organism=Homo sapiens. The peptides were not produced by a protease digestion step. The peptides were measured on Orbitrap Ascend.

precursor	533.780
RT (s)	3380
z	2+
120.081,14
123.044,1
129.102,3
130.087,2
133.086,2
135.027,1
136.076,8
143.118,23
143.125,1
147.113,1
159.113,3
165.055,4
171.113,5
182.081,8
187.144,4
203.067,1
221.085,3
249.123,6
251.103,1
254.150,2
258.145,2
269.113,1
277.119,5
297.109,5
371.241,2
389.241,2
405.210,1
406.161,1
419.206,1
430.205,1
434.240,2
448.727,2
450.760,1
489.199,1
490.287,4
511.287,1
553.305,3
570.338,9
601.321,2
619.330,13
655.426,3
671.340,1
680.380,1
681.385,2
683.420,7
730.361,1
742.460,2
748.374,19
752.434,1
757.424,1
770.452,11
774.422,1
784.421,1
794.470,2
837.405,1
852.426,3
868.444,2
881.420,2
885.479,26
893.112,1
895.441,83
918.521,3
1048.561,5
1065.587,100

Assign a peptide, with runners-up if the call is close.
TIRAQLSDY [very strong, 99%]

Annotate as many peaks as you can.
[(136.08, "imm. Y"), (182.08, "y1"), (187.14, "a2"), (297.11, "y2"), (371.24, "b3"), (434.24, "b8-H2O²⁺"), (553.31, "b5-NH3"), (570.34, "b5"), (655.43, "a6"), (683.42, "b6"), (742.46, "a7"), (770.45, "b7"), (852.43, "y7"), (885.48, "b8")]
Probably co-isolated: AVFEETLEK, 2+, precursor 533.28. Ions: y1 147.11, b2 171.11, y3 389.24, y4 490.29, y5 619.33, y6 748.37, y7 895.44